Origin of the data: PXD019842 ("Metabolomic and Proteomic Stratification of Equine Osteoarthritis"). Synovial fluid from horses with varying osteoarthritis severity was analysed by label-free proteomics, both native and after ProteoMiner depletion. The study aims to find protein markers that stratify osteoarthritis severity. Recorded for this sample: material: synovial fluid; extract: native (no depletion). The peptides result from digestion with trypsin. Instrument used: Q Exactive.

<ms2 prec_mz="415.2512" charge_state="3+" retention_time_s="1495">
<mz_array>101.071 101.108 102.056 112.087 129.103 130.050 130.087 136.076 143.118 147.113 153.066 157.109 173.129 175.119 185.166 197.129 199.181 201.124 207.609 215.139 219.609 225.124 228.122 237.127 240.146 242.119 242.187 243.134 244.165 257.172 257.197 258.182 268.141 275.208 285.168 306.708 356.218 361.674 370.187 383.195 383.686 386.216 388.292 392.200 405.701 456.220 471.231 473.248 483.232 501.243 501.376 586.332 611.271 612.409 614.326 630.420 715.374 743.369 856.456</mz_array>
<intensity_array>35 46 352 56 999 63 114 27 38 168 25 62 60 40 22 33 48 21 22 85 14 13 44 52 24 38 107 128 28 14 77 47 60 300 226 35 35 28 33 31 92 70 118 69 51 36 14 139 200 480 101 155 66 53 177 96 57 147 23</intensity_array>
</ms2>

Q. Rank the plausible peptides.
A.
1) RQESLELIKK, probability 0.99

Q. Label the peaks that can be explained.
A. 101.071: imm(Q) | 101.108: imm(K) | 102.056: imm(E) | 112.087: imm(R-NH3) | 129.103: y1-H2O | 130.087: y1-NH3 | 147.113: y1 | 173.129: SL-CO internal | 201.124: SL internal | 207.609: b3(2+) | 215.139: LE-CO internal | 225.124: LE-H2O internal | 242.119: b4-H2O(2+) | 242.187: IK internal | 243.134: LE internal | 257.172: a2 | 257.197: y2-H2O | 258.182: y2-NH3 | 268.141: b2-NH3 | 275.208: y2 | 285.168: b2 | 306.708: y5-H2O(2+) | 356.218: LEL internal | 386.216: a3 | 388.292: y3 | 473.248: a4 | 483.232: b4-H2O | 501.243: b4 | 501.376: y4 | 586.332: a5 | 612.409: y5-H2O | 614.326: b5 | 630.420: y5 | 715.374: a6 | 743.369: b6 | 856.456: b7